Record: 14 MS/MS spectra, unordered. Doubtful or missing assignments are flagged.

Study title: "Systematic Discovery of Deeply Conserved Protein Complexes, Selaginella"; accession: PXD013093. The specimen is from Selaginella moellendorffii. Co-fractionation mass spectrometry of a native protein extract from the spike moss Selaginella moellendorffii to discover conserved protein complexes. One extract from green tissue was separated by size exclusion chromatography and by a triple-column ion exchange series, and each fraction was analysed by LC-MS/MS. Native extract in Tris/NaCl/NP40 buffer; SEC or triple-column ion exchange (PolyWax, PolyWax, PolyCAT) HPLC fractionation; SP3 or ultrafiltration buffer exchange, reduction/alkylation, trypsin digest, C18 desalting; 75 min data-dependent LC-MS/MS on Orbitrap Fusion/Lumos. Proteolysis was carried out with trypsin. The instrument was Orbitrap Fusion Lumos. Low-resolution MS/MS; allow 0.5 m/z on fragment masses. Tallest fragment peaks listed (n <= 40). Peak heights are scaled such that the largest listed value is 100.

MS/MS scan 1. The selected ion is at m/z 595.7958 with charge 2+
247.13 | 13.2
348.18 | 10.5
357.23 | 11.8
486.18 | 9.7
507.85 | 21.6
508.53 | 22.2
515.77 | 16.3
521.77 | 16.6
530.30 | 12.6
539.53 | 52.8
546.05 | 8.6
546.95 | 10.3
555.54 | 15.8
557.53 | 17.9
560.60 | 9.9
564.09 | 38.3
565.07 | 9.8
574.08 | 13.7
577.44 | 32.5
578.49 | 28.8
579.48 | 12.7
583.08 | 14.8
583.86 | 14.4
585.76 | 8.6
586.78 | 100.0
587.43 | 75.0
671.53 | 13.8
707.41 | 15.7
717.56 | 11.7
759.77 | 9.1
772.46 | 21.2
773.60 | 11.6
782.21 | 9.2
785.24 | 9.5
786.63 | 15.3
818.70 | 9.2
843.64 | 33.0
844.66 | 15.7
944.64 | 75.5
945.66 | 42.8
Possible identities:
1) M(+15.99)VTGDNPLTAR [99%]
Formula: C48H83N15O18S
Calculated monoisotopic mass: 1189.5761 Da
Precursor error: +0.8 ppm
Order taken from the database: M1-V2, P7-R11
What each peak is: 557.53 (y(5)); 586.78 (parent-H2O++); 671.53 (y(6)); 786.63 (y(7)); 843.64 (y(8)); 844.66 (y(8) isotope); 944.64 (y(9))

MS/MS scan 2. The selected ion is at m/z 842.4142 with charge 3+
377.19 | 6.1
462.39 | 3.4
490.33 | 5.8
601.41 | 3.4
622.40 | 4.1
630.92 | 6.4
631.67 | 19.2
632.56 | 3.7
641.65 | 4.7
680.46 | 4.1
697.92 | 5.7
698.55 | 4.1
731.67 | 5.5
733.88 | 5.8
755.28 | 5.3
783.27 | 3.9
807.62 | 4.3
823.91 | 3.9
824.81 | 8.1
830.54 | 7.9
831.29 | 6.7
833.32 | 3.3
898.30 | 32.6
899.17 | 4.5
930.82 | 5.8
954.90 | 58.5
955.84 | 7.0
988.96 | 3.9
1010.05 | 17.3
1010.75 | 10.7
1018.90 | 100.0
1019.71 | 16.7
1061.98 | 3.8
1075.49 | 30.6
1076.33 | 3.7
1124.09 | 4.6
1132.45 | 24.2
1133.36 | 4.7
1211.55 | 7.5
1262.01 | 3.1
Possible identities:
1) DFNIQLDDVAITHLSYGTEFAR [90%]
Formula: C113H169N29O37
Calculated monoisotopic mass: 2524.2234 Da
Precursor error: -1.0 ppm
Order taken from the database: D1-F2, V9-A10, T12-Y16, G17-R22
What each peak is: 377.19 (b(3)); 490.33 (b(4)); 601.41 (b(5)-NH3); 641.65 (y(11)++); 680.46 (y(6)); 697.92 (y(12)++); 731.67 (b(6)); 783.27 (y(14)++); 898.30 (y(16)++); 954.90 (y(17)++); 1018.90 (y(18)++); 1075.49 (y(19)++); 1132.45 (y(20)++)

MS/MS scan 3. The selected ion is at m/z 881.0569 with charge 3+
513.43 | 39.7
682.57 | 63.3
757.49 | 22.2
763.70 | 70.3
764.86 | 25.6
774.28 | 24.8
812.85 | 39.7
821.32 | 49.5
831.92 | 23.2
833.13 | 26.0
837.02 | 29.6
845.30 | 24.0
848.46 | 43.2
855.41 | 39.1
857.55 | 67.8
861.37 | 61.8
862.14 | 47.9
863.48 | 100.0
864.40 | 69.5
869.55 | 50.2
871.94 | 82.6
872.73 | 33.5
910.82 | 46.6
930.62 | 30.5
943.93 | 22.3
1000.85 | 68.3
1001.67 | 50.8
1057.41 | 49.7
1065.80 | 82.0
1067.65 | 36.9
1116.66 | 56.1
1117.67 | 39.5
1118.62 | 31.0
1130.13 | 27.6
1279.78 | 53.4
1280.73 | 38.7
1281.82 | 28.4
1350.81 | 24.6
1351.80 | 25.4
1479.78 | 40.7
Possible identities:
1) KQQHQQQQQEAYDEDDEPSGPR [90%]
Formula: C107H161N35O44
Calculated monoisotopic mass: 2640.1437 Da
Precursor error: +2.0 ppm
Order taken from the database: K1-Q9, E14-D15, P18-R22
What each peak is: 513.43 (y(5)); 757.49 (y(7)); 763.70 (b(12)++); 821.32 (b(13)++); 1000.85 (b(16)++); 1116.66 (y(10)); 1117.67 (y(10) isotope); 1279.78 (y(11)); 1280.73 (y(11) isotope); 1350.81 (y(12)); 1351.80 (y(12) isotope); 1479.78 (y(13))

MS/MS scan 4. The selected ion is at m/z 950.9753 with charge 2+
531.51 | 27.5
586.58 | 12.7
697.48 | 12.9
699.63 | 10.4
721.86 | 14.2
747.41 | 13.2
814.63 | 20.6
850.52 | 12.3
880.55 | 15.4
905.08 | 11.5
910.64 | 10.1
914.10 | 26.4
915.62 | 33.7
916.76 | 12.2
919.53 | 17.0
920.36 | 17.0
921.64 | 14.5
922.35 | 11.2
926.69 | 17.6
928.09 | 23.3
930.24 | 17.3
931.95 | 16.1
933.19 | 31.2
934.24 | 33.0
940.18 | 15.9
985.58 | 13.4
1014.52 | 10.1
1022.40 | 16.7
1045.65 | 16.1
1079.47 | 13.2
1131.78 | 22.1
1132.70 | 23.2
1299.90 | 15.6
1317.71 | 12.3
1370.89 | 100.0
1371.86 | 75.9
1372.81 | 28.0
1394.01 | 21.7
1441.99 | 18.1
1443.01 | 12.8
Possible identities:
1) FAVAAAPAASETPADAAAGGGK [90%]
Formula: C82H129N23O29
Calculated monoisotopic mass: 1899.9327 Da
Precursor error: +1.8 ppm
Order taken from the database: F1-A6, P7-A8, S10-E11, P13-K22
What each peak is: 531.51 (y(7) or b(6)); 699.63 (b(8)); 814.63 (y(10)); 915.62 (y(11)); 916.76 (y(11) isotope); 1131.78 (y(13)); 1370.89 (y(16)); 1371.86 (y(16) isotope); 1441.99 (y(17) or b(16))

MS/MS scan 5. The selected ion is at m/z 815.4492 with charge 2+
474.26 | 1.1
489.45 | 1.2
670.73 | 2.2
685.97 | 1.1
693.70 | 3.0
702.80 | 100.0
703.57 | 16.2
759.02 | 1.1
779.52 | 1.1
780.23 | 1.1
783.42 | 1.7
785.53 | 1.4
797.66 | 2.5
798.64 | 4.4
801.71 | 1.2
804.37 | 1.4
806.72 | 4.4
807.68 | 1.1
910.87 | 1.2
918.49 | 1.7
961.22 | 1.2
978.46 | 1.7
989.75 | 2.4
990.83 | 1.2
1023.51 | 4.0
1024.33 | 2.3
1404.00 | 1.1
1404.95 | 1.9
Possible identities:
1) LLPGGGATEM(+15.99)VVSAALK [60%]
2) other [40%]
What each peak is: 702.80 (y(15)++); 806.72 (parent-H2O++)

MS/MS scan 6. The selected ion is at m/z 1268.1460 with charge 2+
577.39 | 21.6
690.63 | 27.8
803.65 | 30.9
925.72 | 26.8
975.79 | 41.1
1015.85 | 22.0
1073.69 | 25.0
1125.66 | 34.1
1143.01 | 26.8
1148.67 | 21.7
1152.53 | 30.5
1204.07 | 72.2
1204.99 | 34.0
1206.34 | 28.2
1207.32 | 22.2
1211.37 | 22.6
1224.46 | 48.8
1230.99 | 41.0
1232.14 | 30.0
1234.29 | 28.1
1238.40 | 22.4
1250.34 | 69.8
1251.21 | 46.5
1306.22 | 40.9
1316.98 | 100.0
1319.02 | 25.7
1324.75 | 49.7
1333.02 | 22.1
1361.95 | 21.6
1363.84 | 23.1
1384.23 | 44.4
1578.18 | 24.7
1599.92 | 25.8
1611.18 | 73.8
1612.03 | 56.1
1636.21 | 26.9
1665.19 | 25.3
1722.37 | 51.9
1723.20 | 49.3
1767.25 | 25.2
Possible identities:
1) TAVAQDDISGDGTTSTVILIGELMK [90%]
Formula: C107H183N27O41S
Calculated monoisotopic mass: 2534.2785 Da
Precursor error: -0.4 ppm
Order taken from the database: T1-D6, D7-I8, S9-G10, G12-T14, S15-T16, V17-I18, G21-K25
What each peak is: 577.39 (y(5)); 690.63 (y(6)); 803.65 (y(7)); 975.79 (y(19)++); 1015.85 (y(9)); 1073.69 (b(11)); 1204.07 (y(11)); 1204.99 (y(11) isotope); 1333.02 (b(14)); 1578.18 (y(15)); 1722.37 (y(17)); 1723.20 (y(17) isotope)

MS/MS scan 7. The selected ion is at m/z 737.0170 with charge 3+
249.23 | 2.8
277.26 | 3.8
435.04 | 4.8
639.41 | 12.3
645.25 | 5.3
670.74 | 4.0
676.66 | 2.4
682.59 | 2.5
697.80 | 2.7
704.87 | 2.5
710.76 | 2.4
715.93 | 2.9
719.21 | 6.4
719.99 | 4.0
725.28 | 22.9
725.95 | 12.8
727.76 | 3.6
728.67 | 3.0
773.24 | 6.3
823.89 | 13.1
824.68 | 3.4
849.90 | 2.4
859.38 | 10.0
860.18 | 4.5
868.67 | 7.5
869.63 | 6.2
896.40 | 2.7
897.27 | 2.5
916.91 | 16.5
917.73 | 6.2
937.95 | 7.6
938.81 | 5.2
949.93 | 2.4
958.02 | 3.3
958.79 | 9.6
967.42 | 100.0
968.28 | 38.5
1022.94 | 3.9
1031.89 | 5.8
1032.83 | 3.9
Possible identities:
1) FETDATNGTAHFLEHMIFK [99%]
Formula: C100H145N25O30S
Calculated monoisotopic mass: 2208.0310 Da
Precursor error: -0.8 ppm
Order taken from the database: F1-E2, T6-N7, G8-I17, F18-K19
What each peak is: 249.23 (a(2)); 715.93 (y(12)++); 823.89 (y(14)++); 859.38 (y(15)++); 916.91 (y(16)++); 958.79 (b(17)++); 967.42 (y(17)++)

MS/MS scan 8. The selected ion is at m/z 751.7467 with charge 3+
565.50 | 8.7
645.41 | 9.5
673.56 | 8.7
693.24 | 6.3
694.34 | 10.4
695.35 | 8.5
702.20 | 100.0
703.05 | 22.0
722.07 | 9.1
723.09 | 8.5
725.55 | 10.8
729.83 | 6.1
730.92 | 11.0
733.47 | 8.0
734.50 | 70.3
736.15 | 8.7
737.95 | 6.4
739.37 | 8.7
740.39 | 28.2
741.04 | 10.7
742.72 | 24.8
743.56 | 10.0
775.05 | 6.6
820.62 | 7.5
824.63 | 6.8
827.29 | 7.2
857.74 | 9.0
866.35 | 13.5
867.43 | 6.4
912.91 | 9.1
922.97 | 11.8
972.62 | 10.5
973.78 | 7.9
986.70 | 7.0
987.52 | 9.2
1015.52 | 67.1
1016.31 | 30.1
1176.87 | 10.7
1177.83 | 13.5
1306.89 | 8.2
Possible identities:
1) SHGQILAINEIFEKNPTTIK [90%]
Formula: C101H165N27O31
Calculated monoisotopic mass: 2252.2165 Da
Precursor error: +0.8 ppm
Order taken from the database: S1-H2, L6-I8, N9-K14, N15-K20
What each peak is: 673.56 (y(6)); 820.62 (b(8)); 866.35 (y(15)++); 922.97 (y(16)++); 986.70 (y(17)++); 1015.52 (y(18)++)

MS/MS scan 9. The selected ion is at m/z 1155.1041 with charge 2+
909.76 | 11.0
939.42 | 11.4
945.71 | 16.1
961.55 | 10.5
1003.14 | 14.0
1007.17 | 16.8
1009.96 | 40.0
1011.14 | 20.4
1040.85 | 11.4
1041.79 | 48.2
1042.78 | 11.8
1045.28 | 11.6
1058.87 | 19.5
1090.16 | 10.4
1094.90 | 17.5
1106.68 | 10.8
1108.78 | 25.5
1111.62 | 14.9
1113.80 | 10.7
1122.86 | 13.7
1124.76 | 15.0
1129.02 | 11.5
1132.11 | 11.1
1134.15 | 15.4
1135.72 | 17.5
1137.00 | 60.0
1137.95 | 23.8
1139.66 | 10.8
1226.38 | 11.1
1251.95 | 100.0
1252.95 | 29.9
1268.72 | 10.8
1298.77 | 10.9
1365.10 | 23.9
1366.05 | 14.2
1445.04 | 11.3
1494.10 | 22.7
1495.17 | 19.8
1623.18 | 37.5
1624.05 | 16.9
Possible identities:
1) STATNVEIELPLPADATTPNVR [90%]
Formula: C99H165N27O36
Calculated monoisotopic mass: 2308.1911 Da
Precursor error: +1.1 ppm
Order taken from the database: S1-I8, P11-L12, P13-A16, T17-R22
What each peak is: 945.71 (b(9)); 1040.85 (b(10)-H2O); 1041.79 (y(10)); 1042.78 (y(10) isotope); 1058.87 (b(10)); 1251.95 (y(12)); 1252.95 (y(12) isotope); 1365.10 (y(13)); 1494.10 (y(14)); 1495.17 (y(14) isotope); 1623.18 (b(16)); 1624.05 (b(16) isotope)

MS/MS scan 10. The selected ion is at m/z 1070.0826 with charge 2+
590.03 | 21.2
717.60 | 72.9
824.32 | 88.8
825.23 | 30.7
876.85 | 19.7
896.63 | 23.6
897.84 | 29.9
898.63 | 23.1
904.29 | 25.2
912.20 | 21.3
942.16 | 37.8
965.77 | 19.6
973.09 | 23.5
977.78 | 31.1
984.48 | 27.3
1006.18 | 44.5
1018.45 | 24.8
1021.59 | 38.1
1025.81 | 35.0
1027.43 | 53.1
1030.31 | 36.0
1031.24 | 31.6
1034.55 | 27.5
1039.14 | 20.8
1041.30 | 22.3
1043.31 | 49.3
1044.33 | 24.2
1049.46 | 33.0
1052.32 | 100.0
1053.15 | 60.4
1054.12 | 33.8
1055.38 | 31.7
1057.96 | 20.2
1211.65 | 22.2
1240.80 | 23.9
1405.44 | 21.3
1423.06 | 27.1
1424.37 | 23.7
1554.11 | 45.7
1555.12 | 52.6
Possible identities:
1) ADGTLKPIAIELSLPPDSSSK [90%]
Formula: C94H159N23O33
Calculated monoisotopic mass: 2138.1471 Da
Precursor error: +1.7 ppm
Order taken from the database: A1-K6, P7-L14, P15-K21
What each peak is: 717.60 (y(7)); 1423.06 (b(14)); 1554.11 (y(15)); 1555.12 (y(15) isotope)

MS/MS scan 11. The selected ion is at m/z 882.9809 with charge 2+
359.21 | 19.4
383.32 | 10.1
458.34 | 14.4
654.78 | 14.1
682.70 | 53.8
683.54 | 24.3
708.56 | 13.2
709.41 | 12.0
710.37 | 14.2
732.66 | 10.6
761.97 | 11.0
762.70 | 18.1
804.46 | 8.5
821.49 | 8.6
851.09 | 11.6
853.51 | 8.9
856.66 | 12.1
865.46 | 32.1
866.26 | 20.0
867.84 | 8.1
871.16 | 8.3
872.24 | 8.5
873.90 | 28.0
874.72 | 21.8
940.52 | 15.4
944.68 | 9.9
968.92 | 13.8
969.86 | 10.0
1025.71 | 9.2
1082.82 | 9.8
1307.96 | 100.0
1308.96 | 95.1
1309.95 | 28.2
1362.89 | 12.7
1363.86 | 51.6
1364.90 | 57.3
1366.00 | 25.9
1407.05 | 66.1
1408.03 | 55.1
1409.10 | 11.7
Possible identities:
1) LESQPELFIHIVPDK [99%]
Formula: C82H129N19O24
Calculated monoisotopic mass: 1763.9458 Da
Precursor error: +0.8 ppm
Order taken from the database: L1-Q4, P5-L7, H10-V12, P13-K15
What each peak is: 359.21 (y(3)); 458.34 (y(4) or b(4)); 654.78 (y(11)++ or b(11)++); 708.56 (y(6)); 821.49 (y(7)); 944.68 (b(8)); 968.92 (y(8)); 969.86 (y(8) isotope); 1307.96 (y(11)); 1308.96 (y(11) isotope); 1407.05 (b(12)); 1408.03 (b(12) isotope)

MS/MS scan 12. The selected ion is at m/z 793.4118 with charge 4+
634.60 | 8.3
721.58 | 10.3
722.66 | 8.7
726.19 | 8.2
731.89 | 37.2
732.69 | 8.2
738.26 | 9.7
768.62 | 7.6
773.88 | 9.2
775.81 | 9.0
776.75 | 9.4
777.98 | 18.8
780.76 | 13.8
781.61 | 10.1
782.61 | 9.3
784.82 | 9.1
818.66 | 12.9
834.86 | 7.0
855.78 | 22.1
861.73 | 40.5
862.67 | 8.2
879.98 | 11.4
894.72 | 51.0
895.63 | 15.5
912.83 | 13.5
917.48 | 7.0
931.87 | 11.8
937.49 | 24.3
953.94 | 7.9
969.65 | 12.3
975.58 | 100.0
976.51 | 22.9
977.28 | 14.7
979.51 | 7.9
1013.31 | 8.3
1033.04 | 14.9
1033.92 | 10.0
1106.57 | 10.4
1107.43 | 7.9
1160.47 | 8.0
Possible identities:
1) TFNQVEIKPEM(+15.99)IGHYLGEFSISYKPVK [60%]
2) other [40%]
What each peak is: 721.58 (y(6)); 834.86 (y(14)++)

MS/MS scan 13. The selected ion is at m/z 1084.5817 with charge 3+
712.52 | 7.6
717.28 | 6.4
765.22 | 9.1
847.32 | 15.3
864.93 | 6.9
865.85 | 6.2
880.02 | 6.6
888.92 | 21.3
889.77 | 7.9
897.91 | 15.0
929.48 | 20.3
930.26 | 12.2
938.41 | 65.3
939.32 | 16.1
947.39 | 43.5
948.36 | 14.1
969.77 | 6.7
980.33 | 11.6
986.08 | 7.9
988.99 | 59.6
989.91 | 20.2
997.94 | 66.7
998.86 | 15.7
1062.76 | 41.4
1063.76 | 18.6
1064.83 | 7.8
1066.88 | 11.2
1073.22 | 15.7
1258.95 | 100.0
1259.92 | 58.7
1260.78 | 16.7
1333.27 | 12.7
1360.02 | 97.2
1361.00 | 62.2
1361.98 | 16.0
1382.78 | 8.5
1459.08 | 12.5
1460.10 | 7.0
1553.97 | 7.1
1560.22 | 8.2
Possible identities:
1) QPAGPKPGFIVEGATLETVTPVPYDVVNDLK [60%]
2) other [40%]
What each peak is: 717.28 (b(15)-H2O++); 847.32 (b(17)++); 888.92 (b(18)-H2O++); 897.91 (b(18)++); 938.41 (b(19)-H2O++); 947.39 (b(19)++); 986.08 (y(28)+++); 988.99 (b(20)-H2O++); 997.94 (b(20)++); 1062.76 (y(9)); 1063.76 (y(9) isotope); 1258.95 (y(11)); 1259.92 (y(11) isotope); 1360.02 (y(12)); 1361.00 (y(12) isotope); 1459.08 (y(13)); 1460.10 (y(13) isotope); 1560.22 (y(14))

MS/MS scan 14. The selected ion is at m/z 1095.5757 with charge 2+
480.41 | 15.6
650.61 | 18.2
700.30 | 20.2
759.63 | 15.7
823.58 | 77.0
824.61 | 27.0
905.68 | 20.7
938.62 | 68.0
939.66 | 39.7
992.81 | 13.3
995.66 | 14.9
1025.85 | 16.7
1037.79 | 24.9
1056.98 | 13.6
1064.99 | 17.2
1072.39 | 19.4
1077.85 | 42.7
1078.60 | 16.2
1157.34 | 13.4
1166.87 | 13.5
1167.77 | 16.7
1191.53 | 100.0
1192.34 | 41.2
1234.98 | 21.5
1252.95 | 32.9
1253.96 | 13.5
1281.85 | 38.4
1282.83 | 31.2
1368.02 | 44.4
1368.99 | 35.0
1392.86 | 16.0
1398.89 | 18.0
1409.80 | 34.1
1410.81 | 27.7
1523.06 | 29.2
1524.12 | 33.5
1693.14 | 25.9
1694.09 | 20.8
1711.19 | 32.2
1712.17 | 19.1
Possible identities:
1) VLSVVGLLQDEVDPM(+15.99)VSVM(+15.99)K [90%]
Formula: C95H164N22O32S2
Calculated monoisotopic mass: 2189.1323 Da
Precursor error: +2.1 ppm
Order taken from the database: V1-L7, P14-V16, S17-K20
What each peak is: 480.41 (y(4)); 650.61 (b(7)-H2O); 823.58 (y(7)); 824.61 (y(7) isotope); 938.62 (y(8)); 939.66 (y(8) isotope); 1037.79 (y(9)); 1166.87 (y(10)); 1234.98 (b(12)-H2O); 1252.95 (b(12)); 1253.96 (b(12) isotope); 1281.85 (y(11)); 1282.83 (y(11) isotope); 1368.02 (b(13)); 1368.99 (b(13) isotope); 1392.86 (y(12)-NH3); 1409.80 (y(12)); 1410.81 (y(12) isotope); 1523.06 (y(13)); 1524.12 (y(13) isotope); 1693.14 (y(15) or b(16)-H2O); 1711.19 (b(16)); 1712.17 (b(16) isotope)